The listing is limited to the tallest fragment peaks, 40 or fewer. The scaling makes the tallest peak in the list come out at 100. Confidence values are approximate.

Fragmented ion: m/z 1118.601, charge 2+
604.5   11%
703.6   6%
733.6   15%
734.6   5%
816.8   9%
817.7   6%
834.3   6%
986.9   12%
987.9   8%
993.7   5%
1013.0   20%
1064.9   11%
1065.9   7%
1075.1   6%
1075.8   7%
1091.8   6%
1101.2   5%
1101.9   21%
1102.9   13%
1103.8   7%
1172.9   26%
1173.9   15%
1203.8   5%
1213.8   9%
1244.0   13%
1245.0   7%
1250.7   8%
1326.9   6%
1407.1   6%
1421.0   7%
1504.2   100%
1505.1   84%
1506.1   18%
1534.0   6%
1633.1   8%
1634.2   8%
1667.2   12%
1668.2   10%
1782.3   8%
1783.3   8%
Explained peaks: 1504.2 [y14] | 1505.1 [y14 isotope] | 1172.9 [y11] | 1101.9 [y10] | 1013.0 [y18^2] | 733.6 [b6] | 1173.9 [y11 isotope] | 1102.9 [y10 isotope] | 1244.0 [y12] | 986.9 [y9] | 1667.2 [y15] | 1064.9 [b9] | 604.5 [y5] | 1668.2 [y15 isotope] | 816.8 [y7] | 1250.7 [b11] | 987.9 [y9 isotope] | 1633.1 [b15] | 1782.3 [y16] | 1783.3 [y16 isotope] | 1634.2 [b15 isotope] | 1421.0 [b13] | 1245.0 [y12 isotope] | 1065.9 [b9 isotope] | 703.6 [y6] | 834.3 [y15^2] | 1534.0 [b14] | 1407.1 [y13] | 817.7 [y7 isotope] | 993.7 [b8] | 734.6 [b6 isotope]
Proposed peptide: LVLEDYPYAADGLLVWSALK
ID confidence: near certain, 99%
Competing matches: none found
Mods: none | Order not shown by the fragments: L1-V2, L3-E4, G12-L13, W16-K20

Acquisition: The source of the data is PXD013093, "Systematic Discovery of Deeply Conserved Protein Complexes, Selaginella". The analysed material came from Selaginella moellendorffii. Recorded for this sample: run type: fraction series; material: green tissue; extract: native protein extract, size exclusion chromatography; fraction: SEC fraction 23. The protein sample was treated with trypsin for digestion. What were the spectra measured on? Orbitrap Fusion Lumos. Fragment tolerance: 0.5 m/z.